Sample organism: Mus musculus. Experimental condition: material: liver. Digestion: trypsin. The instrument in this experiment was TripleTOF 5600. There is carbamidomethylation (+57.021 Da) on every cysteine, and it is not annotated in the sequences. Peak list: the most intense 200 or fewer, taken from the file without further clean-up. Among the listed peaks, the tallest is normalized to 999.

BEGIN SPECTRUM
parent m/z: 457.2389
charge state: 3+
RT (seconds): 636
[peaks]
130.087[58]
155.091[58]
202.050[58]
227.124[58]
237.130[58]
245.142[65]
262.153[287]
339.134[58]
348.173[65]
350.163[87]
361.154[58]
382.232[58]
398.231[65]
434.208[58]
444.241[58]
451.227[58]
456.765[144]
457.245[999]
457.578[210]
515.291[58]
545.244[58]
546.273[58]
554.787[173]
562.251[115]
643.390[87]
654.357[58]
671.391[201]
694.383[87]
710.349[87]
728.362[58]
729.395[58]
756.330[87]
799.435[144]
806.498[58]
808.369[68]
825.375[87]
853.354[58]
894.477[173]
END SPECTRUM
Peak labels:
- y(2), 262.153
- y(4), 434.208
- y(5), 562.251
- y(6)^2, 350.163
- y(7), 756.330
- b(5), 515.291
- b(7), 671.391
- b(11)^2, 554.787
- y(5)-17, 545.244
- b(7)-17, 654.357
- b(11)-17^2, 546.273
- a(7), 643.390
- p-18^3, 451.227
Proposed sequence: RLSSAVGHQGDSR
Confidence in the match: probable, 90%
Also possible: none
Modified residues: none | Molecular formula: C54H92N22O20 | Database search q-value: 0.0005 | Organism: Mus musculus